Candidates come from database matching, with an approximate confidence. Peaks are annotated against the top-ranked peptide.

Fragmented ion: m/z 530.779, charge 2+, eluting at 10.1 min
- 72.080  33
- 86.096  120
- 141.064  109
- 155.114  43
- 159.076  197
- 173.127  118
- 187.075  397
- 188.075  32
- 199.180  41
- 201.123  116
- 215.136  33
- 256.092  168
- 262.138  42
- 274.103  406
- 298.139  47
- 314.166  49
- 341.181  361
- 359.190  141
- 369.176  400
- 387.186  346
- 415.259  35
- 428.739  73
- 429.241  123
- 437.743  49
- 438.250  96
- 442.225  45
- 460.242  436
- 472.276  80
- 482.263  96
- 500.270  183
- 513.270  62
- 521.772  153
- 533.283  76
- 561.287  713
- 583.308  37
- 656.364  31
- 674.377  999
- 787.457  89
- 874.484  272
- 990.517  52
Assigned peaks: y6 = 674.377, y5 = 561.287, y4 = 460.242, b3 = 274.103, b4-H2O = 369.176, b4 = 387.186, y8 = 874.484, a2 = 159.076, b5 = 500.270, b3-H2O = 256.092, parent-H2O++ = 521.772, a4 = 359.190, y8-NH3++ = 429.241, imm. L/I = 86.096, internal SL-CO = 173.127, internal SL = 201.123, b5-H2O = 482.263, y7 = 787.457, a5 = 472.276, y8-H2O++ = 428.739, y8++ = 437.743, y4-H2O = 442.225, y2 = 262.138, b6-H2O = 583.308, internal IT = 215.136, y6-H2O = 656.364
First choice: ADSLITPTDK
P(correct): 99%
Modified residues: none; Formula: C45H77N11O18; From protein: Particulate methane monooxygenase, B subunit (pmoB, G4SZ64); Location: 224-233; Organism: Methylotuvimicrobium alcaliphilum

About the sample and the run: The analysed material came from Methylotuvimicrobium alcaliphilum 20Z. Sample details: material: cells; medium: Pi medium with methane. Digestion was done with trypsin. Run on 6550 iFunnel Q-TOF LC/MS.